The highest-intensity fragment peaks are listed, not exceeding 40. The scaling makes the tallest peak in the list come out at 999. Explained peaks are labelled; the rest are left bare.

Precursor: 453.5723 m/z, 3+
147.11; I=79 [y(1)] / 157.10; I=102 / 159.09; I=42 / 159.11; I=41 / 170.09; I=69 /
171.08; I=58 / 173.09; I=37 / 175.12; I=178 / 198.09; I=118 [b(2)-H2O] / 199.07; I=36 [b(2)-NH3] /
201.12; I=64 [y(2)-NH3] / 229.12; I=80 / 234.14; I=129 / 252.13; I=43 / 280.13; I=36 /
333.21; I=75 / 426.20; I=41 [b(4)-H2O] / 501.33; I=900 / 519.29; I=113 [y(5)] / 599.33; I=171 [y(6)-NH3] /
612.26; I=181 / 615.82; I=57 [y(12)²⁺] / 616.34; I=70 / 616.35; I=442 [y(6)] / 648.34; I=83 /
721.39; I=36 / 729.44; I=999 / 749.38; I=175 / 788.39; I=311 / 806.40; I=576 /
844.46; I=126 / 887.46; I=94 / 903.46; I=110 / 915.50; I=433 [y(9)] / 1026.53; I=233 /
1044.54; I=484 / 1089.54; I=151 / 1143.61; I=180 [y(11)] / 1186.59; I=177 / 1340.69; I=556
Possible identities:
1. QSIDELGPVAMAK (favoured)
2. QSIDEGLPVAMAK (outside chance)
Measured neutral mass: 1357.695 Da

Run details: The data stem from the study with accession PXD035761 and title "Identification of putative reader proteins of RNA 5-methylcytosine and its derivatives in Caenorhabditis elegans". Species of origin: Caenorhabditis elegans. The sample: material: whole worm lysate, RNA bait pulldown; time: gravid adult; medium: NGM plates with E. coli HB101. The digestion used trypsin. Acquired on Q Exactive. Fragment peaks have been charge-reduced to 1+ wherever their charge could be determined.